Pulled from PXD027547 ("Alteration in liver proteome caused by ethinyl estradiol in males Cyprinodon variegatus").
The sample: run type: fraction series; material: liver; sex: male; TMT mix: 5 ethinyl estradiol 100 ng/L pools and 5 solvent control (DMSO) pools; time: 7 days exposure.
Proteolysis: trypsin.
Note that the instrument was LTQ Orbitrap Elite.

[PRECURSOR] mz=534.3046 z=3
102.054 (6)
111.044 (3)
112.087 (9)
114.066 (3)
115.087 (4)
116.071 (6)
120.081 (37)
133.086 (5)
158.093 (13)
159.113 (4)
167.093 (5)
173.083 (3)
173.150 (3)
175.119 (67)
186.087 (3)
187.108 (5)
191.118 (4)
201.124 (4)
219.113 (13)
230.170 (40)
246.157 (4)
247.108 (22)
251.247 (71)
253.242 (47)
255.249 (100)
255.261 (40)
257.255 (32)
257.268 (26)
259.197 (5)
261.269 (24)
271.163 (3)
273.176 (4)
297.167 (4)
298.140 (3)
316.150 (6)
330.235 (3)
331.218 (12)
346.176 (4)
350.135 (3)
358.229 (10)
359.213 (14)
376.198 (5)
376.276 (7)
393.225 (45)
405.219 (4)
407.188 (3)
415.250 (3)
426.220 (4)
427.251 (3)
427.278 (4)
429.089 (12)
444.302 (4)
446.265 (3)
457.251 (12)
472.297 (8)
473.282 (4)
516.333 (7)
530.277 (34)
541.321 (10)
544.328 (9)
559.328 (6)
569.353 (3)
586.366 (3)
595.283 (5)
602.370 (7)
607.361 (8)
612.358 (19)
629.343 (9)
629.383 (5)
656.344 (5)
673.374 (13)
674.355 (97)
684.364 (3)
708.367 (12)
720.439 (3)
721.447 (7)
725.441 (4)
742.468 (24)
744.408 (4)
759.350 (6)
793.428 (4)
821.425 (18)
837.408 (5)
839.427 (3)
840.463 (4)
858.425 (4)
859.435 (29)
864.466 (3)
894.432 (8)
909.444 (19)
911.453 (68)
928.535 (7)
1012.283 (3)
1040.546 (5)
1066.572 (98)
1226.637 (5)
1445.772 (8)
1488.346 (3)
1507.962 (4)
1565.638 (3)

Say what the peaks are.
- y1, 175.119
- y2, 331.218
- y3, 444.302
- y5, 629.383
- y6, 742.468
- y8, 928.535
- b1, 358.229
- b3, 544.328
- b4, 673.374
- b5, 744.408
- b6, 859.435
- y1-NH3, 158.093
- y3-NH3, 427.278
- y4-NH3, 541.321
- y4-NH3²⁺, 271.163
- y5-NH3, 612.358
- y6-NH3, 725.441
- y7-NH3, 840.463
- y9-NH3, 1040.546
- y11-NH3, 1226.637
- b2-H2O, 427.251
- b4-NH3, 656.344
- a1, 330.235
- a3, 516.333
- Imm-E, 102.054
- Imm-R-NH3, 112.087
- intact tag, 230.170

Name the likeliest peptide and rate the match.
[TMT6plex]-QSVEADIANLRR
Chance of being right: 99%
Likely co-fragmented peptide: [TMT6plex]-ELSDFAR, charge 2, m/z 533.79; its peaks: y2 246.157, y3 393.225, b2 472.297, b3 559.328, y5 595.283, b4 674.355, y6 708.367, b5 821.425